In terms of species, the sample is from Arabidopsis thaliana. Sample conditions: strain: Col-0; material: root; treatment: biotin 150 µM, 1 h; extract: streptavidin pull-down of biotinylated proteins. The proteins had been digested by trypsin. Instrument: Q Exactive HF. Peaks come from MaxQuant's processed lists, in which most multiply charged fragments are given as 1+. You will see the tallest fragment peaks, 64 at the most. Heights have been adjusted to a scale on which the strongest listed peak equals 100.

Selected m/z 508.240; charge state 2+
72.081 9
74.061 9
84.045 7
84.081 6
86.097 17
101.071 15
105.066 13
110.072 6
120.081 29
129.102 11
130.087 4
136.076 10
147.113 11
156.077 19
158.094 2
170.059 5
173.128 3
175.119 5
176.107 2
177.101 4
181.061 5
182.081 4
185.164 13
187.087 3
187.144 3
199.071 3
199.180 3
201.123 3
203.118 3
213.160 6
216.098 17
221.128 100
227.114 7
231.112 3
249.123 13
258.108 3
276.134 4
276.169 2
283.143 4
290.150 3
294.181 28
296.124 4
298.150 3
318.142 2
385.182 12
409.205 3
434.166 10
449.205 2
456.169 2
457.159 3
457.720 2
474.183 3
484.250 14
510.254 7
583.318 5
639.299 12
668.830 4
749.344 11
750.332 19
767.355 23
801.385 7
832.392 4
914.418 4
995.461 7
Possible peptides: {"TFQETDFK": "confident, 99%"}
Elemental formula: C46H66N10O16
Measured neutral mass: 1014.465 Da
Stretches of unproven order: none
Annotated peaks:
- 74.061: a1
- 84.045: imm(E-H2O)
- 84.081: imm(K-NH3)
- 101.071: imm(Q)
- 120.081: imm(F)
- 129.102: y1-H2O
- 130.087: y1-NH3
- 147.113: y1
- 221.128: a2
- 231.112: b2-H2O
- 249.123: b2
- 258.108: internal-QE
- 276.134: internal-FQ
- 276.169: y2-H2O
- 294.181: y2
- 409.205: y3
- 449.205: y7-NH3++
- 457.720: y7++
- 474.183: internal-QETD
- 510.254: y4
- 639.299: y5
- 749.344: y6-H2O
- 750.332: y6-NH3
- 767.355: y6
- 914.418: y7